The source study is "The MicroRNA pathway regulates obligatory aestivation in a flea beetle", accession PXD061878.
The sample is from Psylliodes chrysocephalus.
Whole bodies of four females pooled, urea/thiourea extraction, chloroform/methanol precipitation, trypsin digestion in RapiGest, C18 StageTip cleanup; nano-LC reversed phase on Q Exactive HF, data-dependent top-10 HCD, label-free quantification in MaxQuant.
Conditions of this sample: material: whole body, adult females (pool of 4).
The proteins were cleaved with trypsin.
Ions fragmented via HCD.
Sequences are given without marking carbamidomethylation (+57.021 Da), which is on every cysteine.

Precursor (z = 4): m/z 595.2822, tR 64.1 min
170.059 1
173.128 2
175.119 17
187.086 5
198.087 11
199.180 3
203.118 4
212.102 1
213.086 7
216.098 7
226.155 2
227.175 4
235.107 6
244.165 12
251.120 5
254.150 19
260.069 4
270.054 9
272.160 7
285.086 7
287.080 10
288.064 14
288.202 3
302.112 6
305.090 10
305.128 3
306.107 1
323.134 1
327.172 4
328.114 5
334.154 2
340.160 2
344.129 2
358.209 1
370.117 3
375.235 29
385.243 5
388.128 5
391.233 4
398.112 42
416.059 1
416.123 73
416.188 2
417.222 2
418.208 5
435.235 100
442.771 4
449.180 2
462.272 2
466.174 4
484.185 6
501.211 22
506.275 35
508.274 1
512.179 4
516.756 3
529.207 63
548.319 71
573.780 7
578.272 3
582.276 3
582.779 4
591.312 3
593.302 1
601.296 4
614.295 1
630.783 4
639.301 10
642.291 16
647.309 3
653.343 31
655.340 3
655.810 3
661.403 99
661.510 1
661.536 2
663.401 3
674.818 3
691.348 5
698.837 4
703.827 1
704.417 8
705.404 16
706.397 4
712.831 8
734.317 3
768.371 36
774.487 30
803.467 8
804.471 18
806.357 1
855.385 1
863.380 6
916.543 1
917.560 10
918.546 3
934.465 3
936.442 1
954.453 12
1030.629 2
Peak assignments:
m/z 175.119: y1
m/z 212.102: b2
m/z 288.202: y2
m/z 323.134: b3-NH3
m/z 327.172: y5 2+
m/z 328.114: int(DPD)
m/z 340.160: b3
m/z 344.129: int(PDM)
m/z 358.209: y3-NH3
m/z 375.235: y3
m/z 449.180: int(FWD)
m/z 506.275: y4
m/z 573.780: b10 2+
m/z 578.272: b5
m/z 630.783: b11-NH3 2+
m/z 639.301: b11 2+
m/z 653.343: y5
m/z 691.348: b6
m/z 703.827: b12-H2O 2+
m/z 705.404: int(PQTHLK)
m/z 712.831: b12 2+
m/z 768.371: y6
m/z 863.380: b14 2+
m/z 934.465: b8
m/z 936.442: y7-H2O
m/z 954.453: y7
Sequence: NPQTHLKDPDMFWDFMSLR (0.99)
Molecular formula: C107H156N28O30S2
Monoisotopic mass: 2377.0984 Da
Bond coverage: 14 of 18
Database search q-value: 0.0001
Order not fixed by the main ion series: N1-P2, T4-H5, K7-D8, P9-D10